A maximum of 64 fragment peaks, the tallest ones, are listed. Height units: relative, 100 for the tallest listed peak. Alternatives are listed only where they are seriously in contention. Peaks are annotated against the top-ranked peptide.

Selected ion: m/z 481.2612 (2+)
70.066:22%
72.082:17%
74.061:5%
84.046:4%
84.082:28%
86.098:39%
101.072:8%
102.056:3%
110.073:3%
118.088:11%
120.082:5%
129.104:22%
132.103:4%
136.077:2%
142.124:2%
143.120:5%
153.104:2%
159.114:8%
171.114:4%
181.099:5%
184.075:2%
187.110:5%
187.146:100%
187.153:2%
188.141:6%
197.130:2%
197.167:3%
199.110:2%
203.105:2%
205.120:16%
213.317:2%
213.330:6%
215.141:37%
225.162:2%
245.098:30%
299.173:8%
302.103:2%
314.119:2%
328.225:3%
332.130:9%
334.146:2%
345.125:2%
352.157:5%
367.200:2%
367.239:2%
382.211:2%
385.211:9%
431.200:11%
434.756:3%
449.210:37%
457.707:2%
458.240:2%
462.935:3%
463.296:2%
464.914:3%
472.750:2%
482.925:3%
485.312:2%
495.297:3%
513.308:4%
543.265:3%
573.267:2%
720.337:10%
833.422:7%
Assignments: {"y1": 118.088, "y2": 205.120, "y3": 352.157, "y4": 449.210, "b2": 215.141, "b3": 328.225, "b5": 513.308, "y2-H2O": 187.110, "y3-H2O": 334.146, "y4-CH4SO": 385.211, "y4-H2O": 431.200, "b2-H2O": 197.130, "b4-H2O": 367.239, "b5-H2O": 495.297, "a1": 74.061, "a2": 187.146, "a5": 485.312, "precursor-NH3 2+": 472.750, "internal IG-CO": 143.120, "internal IG": 171.114, "internal PM(+15.99)": 245.098, "internal IGQ": 299.173, "internal PM(+15.99)S-H2O": 314.119, "internal PM(+15.99)S": 332.130, "immonium P": 70.066, "immonium V": 72.082, "immonium Q-NH3": 84.046, "immonium L/I": 86.098, "immonium Q": 101.072}
Matches:
#1 TIIGQPM(+15.99)SV: firm, 99%
Modifications: oxidation on M7
Formula: C41H72N10O14S
Theoretical neutral mass: 960.4950 Da
Mass error: +13.3 ppm
Share of listed intensity explained: 72%
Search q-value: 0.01
Protein's organism: Homo sapiens
Neutral mass: 960.508 Da
Order not fixed by the main ion series: T1-I2, G4-Q5

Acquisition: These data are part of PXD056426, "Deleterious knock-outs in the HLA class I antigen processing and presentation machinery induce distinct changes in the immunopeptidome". The sample material stems from Homo sapiens. Sample details: strain: HAP1; material: cultured cells; extract: HLA class I immunopeptides (W6/32 immunoprecipitation). Protease treatment was omitted before the peptides were measured. The peptide ions were fragmented by HCD; the mass spectrometer was Q Exactive HF.